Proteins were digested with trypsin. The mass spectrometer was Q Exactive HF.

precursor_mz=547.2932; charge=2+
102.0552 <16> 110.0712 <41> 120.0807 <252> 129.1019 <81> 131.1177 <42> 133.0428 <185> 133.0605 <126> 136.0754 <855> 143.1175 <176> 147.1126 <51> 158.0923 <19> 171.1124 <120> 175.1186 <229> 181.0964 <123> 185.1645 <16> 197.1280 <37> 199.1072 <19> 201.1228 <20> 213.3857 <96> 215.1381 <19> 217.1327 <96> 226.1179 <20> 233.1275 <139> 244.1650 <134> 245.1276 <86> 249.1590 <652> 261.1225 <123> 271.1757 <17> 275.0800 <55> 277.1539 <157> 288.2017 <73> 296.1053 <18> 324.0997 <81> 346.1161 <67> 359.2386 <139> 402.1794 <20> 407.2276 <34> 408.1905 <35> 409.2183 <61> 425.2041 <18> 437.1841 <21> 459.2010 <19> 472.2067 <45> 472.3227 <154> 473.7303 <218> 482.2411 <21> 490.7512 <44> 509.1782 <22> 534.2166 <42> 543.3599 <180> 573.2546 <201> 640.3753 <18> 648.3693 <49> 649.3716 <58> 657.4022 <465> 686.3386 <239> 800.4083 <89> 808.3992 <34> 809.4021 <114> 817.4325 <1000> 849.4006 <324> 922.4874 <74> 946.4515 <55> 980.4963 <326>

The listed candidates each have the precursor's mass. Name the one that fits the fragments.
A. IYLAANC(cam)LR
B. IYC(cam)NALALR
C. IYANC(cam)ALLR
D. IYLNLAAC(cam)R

It is B, IYC(cam)NALALR. The b and y ion matches total 7 for A, 12 for B, 8 for C and 6 for D.

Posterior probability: 0.99
Fragment assignments: 133.04 imm. C(cam), 136.08 imm. Y, 158.09 y1-NH3, 175.12 y1, 249.16 a2, 271.18 y2-NH3, 275.08 internal C(cam)N, 277.15 b2, 288.20 y2, 296.11 internal YC(cam)-CO, 324.10 internal YC(cam), 346.12 internal C(cam)NA, 359.24 y3, 409.22 y7++, 437.18 b3, 459.20 internal C(cam)NAL, 472.32 y4, 482.24 y8-NH3++, 490.75 y8++, 509.18 internal YC(cam)NA, 543.36 y5, 640.38 y6-NH3, 657.40 y6, 800.41 y7-NH3, 817.43 y7, 980.50 y8